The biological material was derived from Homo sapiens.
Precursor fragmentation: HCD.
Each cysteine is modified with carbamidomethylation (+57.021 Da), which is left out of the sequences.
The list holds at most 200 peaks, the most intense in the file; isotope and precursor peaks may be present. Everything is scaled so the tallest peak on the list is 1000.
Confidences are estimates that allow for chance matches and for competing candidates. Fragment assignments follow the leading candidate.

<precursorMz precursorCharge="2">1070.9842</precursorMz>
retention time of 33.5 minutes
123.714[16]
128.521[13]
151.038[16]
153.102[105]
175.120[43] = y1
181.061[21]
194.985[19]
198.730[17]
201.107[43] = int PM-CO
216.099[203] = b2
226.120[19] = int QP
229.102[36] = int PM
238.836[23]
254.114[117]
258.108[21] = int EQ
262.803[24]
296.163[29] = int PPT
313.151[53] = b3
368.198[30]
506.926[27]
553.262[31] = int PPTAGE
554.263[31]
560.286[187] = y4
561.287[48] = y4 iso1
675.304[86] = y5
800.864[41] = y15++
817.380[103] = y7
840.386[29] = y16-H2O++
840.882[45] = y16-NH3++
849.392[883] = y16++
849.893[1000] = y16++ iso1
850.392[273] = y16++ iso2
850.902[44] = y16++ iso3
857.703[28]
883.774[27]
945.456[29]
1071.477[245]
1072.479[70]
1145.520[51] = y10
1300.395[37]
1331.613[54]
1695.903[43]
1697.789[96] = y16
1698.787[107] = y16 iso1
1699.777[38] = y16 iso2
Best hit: SQPMPPTAGEAEQAADQQER [99%]
Modifications: none
Calculated mass: 2139.9491 Da
Explained intensity: 78%
From protein: Hsp70-binding protein 1 (HSPBP1, Q9NZL4)
Species: Homo sapiens
Neutral mass: 2139.954 Da